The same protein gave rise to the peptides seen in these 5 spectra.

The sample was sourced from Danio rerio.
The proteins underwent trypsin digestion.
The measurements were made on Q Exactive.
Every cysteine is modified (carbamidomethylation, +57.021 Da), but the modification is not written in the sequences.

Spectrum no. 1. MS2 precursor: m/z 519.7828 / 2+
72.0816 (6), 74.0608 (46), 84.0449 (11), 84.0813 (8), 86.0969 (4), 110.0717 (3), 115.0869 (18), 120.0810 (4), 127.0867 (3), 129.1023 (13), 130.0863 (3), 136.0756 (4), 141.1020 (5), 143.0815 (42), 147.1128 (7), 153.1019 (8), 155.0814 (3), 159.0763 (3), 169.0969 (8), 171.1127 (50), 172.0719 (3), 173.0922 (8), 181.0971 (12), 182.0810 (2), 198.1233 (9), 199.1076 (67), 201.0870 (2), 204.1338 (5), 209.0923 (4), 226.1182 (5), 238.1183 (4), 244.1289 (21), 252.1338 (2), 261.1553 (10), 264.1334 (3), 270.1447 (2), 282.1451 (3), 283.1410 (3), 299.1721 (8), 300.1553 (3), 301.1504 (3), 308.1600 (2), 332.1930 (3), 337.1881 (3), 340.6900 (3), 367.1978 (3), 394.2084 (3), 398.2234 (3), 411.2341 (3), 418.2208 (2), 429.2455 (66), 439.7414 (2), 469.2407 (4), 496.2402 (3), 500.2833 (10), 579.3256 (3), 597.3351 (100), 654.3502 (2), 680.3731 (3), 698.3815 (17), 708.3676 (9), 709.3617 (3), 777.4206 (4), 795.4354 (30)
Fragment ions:
immonium T: 74.0608
immonium K-17: 84.0813
a2: 115.0869
y1-18: 129.1023
y1-17: 130.0863
int. PA-28: 141.1020
b2: 143.0815
y1: 147.1128
int. AT-18: 155.0814
int. PA: 169.0969
int. TP-28: 171.1127
int. AT: 173.0922
int. TP-18: 181.0971
int. TP: 199.1076
y2: 204.1338
b3-18: 226.1182
b3: 244.1289
int. ATP-18: 252.1338
y3: 261.1553
int. ATP: 270.1447
int. TPT-18: 282.1451
int. PAGG: 283.1410
y7^2: 299.1721
int. TPT: 300.1553
y4: 332.1930
int. PAPA: 337.1881
y8-18^2: 340.6900
int. PTPA: 367.1978
int. PAPAG: 394.2084
y9^2: 398.2234
y5: 429.2455
y10-18^2: 439.7414
y6: 500.2833
y7: 597.3351
y8-18: 680.3731
y8: 698.3815
y9-18: 777.4206
y9: 795.4354
Interpretation: AATPTPAPAGGK (0.99)

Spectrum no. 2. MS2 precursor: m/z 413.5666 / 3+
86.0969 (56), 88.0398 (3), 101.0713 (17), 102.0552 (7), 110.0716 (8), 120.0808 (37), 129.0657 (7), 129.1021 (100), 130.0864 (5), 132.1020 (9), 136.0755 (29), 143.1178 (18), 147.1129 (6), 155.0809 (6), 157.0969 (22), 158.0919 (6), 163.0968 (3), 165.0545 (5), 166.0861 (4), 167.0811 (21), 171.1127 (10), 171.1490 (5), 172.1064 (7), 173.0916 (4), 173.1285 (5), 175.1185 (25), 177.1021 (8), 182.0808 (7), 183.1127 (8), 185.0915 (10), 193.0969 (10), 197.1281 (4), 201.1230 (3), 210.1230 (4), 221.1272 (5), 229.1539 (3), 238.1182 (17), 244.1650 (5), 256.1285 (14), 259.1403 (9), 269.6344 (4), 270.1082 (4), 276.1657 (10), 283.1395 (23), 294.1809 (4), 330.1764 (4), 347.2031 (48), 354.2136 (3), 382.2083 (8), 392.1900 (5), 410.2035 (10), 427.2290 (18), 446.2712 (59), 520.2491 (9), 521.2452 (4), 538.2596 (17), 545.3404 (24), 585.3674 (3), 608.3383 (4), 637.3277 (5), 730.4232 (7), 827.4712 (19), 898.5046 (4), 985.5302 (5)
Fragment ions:
immonium Q: 101.0713
a2: 129.1021
int. VA-28: 143.1178
int. PG: 155.0809
b2: 157.0969
y1-17: 158.0919
int. PS-18: 167.0811
int. VA: 171.1127
int. AT: 173.0916
y1: 175.1185
int. PS: 185.0915
int. VP: 197.1281
int. PSA-18: 238.1182
int. PSA: 256.1285
y2-17: 259.1403
y2: 276.1657
int. PGQ: 283.1395
y3-17: 330.1764
y3: 347.2031
int. PGQV: 382.2083
int. PSAPG: 410.2035
y4: 446.2712
int. PSAPGQ: 538.2596
y5: 545.3404
y7: 730.4232
y8: 827.4712
y9: 898.5046
Interpretation: GVPSAPGQVVATR (0.99)

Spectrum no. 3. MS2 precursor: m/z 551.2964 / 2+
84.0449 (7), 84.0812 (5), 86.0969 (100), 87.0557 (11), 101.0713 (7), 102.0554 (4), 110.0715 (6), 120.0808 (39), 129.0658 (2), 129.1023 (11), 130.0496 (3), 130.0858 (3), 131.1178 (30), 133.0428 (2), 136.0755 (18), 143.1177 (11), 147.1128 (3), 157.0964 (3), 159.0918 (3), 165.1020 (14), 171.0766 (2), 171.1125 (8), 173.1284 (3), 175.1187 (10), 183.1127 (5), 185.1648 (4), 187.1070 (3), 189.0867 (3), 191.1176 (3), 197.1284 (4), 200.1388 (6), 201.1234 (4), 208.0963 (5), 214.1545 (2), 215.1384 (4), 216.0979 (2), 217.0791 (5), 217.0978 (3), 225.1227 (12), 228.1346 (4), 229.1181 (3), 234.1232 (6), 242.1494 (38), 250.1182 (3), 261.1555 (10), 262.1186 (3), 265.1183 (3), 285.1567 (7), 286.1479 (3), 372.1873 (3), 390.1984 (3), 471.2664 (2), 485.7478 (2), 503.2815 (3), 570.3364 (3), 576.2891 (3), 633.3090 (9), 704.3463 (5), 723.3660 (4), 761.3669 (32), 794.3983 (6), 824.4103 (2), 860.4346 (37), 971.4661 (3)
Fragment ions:
immonium Q-17: 84.0449
immonium L/I: 86.0969
immonium Q: 101.0713
int. GA: 129.0658
int. VG-28: 129.1023
int. VG: 157.0964
immonium W: 159.0918
y1: 175.1187
int. QV-28: 200.1388
a2: 214.1545
int. AGS: 216.0979
b2-17: 225.1227
int. QV: 228.1346
b2: 242.1494
int. QVG: 285.1567
y2-17: 286.1479
y9-18^2: 485.7478
y4: 576.2891
y5: 633.3090
y6: 704.3463
y7: 761.3669
y8: 860.4346
y9-17: 971.4661
Interpretation: LQVGAGSWQR (0.99)

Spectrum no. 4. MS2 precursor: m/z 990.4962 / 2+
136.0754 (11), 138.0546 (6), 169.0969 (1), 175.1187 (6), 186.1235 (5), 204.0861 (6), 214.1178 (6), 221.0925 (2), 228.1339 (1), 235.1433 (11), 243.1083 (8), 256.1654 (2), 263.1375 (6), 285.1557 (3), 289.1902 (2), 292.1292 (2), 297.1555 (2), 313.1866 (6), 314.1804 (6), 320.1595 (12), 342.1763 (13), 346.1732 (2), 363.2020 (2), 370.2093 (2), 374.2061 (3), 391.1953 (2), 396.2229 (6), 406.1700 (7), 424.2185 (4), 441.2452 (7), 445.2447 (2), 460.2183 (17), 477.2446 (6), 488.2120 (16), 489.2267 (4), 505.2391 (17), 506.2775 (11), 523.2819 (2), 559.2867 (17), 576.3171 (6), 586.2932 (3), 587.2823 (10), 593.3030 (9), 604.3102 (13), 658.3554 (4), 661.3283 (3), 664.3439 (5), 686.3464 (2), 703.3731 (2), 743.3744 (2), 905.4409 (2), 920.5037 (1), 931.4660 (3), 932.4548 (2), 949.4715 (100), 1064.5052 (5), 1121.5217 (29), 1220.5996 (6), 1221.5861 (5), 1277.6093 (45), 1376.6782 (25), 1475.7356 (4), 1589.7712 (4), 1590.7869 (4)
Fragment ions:
immonium Y: 136.0754
y1: 175.1187
int. NV-28: 186.1235
int. NV: 214.1178
int. YG: 221.0925
a2: 235.1433
int. GAN: 243.1083
int. VVG: 256.1654
b2: 263.1375
int. ANV: 285.1557
int. YGA: 292.1292
int. NVV: 313.1866
b3: 320.1595
int. GANV: 342.1763
a4: 363.2020
int. NVVG: 370.2093
b4: 391.1953
int. YGAN: 406.1700
a5: 477.2446
b5-17: 488.2120
b5: 505.2391
y4: 506.2775
a6: 576.3171
b6-18: 586.2932
b6-17: 587.2823
y5: 593.3030
b6: 604.3102
y6: 664.3439
b7-17: 686.3464
b7: 703.3731
b8-17: 743.3744
y9-18: 931.4660
y9-17: 932.4548
y9: 949.4715
y10: 1064.5052
y11: 1121.5217
y12: 1220.5996
y13: 1277.6093
y14: 1376.6782
y15: 1475.7356
y16: 1589.7712
y16 isotope: 1590.7869
Interpretation: VYGANVVGVGDPSTASPSFR (0.99)

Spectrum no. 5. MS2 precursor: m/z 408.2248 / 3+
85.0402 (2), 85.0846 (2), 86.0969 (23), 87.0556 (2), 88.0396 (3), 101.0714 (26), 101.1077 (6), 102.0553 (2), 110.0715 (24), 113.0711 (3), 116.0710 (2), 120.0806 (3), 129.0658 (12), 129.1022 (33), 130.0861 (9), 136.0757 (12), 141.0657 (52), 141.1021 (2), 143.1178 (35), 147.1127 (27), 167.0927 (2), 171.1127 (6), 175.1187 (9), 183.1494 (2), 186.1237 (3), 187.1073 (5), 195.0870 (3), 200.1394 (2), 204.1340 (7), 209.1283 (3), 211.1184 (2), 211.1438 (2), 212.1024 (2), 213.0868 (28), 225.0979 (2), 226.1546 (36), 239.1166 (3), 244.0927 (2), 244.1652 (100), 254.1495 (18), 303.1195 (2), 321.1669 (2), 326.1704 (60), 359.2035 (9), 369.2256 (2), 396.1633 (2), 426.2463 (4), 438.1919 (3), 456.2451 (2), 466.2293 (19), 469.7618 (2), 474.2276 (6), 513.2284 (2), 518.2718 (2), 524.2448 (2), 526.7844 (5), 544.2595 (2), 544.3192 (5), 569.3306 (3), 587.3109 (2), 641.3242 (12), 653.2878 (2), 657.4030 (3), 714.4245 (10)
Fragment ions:
immonium L/I: 86.0969
immonium N: 87.0556
immonium K: 101.1077
immonium H: 110.0715
a2: 143.1178
b2: 171.1127
y1: 175.1187
y3: 359.2035
int. NSHG: 396.1633
y8^2: 426.2463
y9^2: 469.7618
y10-17^2: 518.2718
y10^2: 526.7844
y5: 544.3192
y6: 657.4030
y7: 714.4245
Interpretation: AVNSHGIGKPSR (0.99)

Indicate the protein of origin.
Myomesin-2 isoform X1 (myom2b, A0AC58H3X5).

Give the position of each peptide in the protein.
AVNSHGIGKPSR (416-427), LQVGAGSWQR (506-515), GVPSAPGQVVATR (567-579), VYGANVVGVGDPSTASPSFR (742-761), AATPTPAPAGGK (1428-1439).

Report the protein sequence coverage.
The peptides cover 67 of the 1465 residues, i.e. 5%.